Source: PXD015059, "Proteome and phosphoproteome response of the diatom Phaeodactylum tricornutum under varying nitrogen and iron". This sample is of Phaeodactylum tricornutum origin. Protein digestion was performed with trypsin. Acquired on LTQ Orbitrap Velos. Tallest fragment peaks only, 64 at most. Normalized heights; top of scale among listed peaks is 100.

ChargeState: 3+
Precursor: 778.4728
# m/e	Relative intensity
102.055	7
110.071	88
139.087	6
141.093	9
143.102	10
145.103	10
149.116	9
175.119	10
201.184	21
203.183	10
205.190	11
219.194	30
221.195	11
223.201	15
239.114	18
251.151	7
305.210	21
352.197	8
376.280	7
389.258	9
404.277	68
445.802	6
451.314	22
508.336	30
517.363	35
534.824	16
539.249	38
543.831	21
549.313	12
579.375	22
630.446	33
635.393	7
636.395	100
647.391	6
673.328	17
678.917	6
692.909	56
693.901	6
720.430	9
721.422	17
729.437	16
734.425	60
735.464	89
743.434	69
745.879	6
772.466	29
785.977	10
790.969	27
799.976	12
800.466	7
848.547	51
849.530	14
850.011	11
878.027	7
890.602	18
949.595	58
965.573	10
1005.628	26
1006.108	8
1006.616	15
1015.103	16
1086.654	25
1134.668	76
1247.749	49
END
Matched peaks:
102.055  immonium E
110.071  immonium H
239.114  internal HT
251.151  internal IH
305.210  cleaved tag
352.197  internal IHT
376.280  a1
404.277  b1
451.314  y1
508.336  y2
517.363  b2
534.824  y8-H2O(2+)
543.831  y8(2+)
579.375  y3
630.446  b3
636.395  y4
692.909  b9(2+)
734.425  b10-H2O(2+)
735.464  y5
743.434  b10(2+)
772.466  parent-H2O(3+)
790.969  b11-H2O(2+)
799.976  b11(2+)
848.547  y6
878.027  b13(2+)
890.602  b5
949.595  y7
965.573  y15(2+)
1005.628  b6
1086.654  y8
1134.668  b7
1247.749  b8
Candidate sequences:
1. [+304.2054]-VILFIDEIHTIVGAGK[+304.2054] | 0.99
Chemical formula: C95[13C]14H181N25[15N]2O28; Calculated mass: 2332.3980 Da; Error: -0.6 ppm; Share of listed intensity explained: 75%; Cleavages seen: 14 of 15; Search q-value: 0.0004; Source protein: Uncharacterized protein (PHATRDRAFT_26173, B7FUC8); Protein positions: 125-140; Protein's organism: Phaeodactylum tricornutum